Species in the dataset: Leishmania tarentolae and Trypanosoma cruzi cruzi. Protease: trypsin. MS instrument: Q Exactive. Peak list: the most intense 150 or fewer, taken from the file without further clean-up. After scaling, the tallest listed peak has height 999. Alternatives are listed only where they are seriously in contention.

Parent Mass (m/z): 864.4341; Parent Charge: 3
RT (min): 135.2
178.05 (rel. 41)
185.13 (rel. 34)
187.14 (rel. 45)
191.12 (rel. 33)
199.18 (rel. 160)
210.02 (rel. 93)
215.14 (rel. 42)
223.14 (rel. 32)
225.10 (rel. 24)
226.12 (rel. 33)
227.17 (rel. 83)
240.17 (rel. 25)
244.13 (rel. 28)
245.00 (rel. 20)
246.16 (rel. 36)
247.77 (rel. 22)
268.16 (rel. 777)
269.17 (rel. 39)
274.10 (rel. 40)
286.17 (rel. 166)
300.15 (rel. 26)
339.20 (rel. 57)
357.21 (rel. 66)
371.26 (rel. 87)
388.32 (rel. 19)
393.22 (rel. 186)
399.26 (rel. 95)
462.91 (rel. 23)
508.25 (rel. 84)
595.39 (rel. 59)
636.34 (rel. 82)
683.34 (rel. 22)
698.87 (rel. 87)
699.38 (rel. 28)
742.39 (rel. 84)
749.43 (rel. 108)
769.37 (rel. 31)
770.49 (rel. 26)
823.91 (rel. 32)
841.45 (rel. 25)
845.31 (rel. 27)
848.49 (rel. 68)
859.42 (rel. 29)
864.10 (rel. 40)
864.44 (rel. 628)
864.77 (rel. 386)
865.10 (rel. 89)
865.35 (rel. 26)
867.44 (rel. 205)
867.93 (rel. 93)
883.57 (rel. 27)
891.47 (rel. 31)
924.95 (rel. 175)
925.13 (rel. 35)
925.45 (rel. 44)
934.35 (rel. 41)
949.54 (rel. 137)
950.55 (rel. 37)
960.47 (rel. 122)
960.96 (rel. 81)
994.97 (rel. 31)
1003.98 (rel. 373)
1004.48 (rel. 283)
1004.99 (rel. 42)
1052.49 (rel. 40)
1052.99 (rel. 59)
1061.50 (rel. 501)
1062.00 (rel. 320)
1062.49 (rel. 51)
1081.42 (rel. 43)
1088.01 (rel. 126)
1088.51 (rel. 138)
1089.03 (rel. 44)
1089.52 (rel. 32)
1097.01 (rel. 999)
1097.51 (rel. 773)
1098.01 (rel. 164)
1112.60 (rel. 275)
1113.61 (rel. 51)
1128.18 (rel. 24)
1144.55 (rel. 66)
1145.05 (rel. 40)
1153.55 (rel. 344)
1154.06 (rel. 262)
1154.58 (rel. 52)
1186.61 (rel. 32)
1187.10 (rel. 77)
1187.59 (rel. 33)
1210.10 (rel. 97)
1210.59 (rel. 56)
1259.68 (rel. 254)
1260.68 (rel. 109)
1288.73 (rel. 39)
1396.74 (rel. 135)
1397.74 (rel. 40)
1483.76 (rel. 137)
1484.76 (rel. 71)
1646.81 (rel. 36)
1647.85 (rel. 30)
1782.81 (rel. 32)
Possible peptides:
* ATLIADSADSYSHFYTVLKDFAR, 0.50
* ATLLADSADSYSHFYTVLKDFAR, 0.50
The sequence fits with Ile and with Leu.
Precursor neutral mass: 2590.280 Da
Identified fragments (first sequence): y2 (246.16), y3 (393.22), y4 (508.25), y5 (636.34), y6 (749.43), y7 (848.49), y8 (949.54), y9 (1112.60), y10 (1259.68), y11 (1396.74), y11++ (698.87), y12 (1483.76), y12++ (742.39), y13++ (823.91), y14++ (867.44), y15++ (924.95), y16++ (960.47), y17++ (1003.98), y18++ (1061.50), y19++ (1097.01), y20++ (1153.55), y21++ (1210.10), b3 (286.17), b4 (399.26), y17-H2O++ (994.97), y18-H2O++ (1052.49), y18-NH3++ (1052.99), y19-H2O++ (1088.01), y20-H2O++ (1144.55), b3-H2O (268.16), a4 (371.26), internal IA (185.13), internal TL-CO (187.14), internal LI-CO (199.18), internal TL (215.14), internal SH (225.10), internal LI (227.17), internal KD (244.13), internal ADS (274.10), internal IAD (300.15), internal LKD (357.21), b3-H2O isotope (269.17), y14++ isotope (867.93), y15++ isotope (925.45), y8 isotope (950.55), y16++ isotope (960.96), y17++ isotope (1004.48), y17++ 2nd isotope (1004.99), y18++ isotope (1062.00), y18++ 2nd isotope (1062.49), y19-H2O++ isotope (1088.51), y19++ isotope (1097.51), y19++ 2nd isotope (1098.01), y9 isotope (1113.61), y20-H2O++ isotope (1145.05), y20++ isotope (1154.06), y10 isotope (1260.68), y11 isotope (1397.74), y12 isotope (1484.76)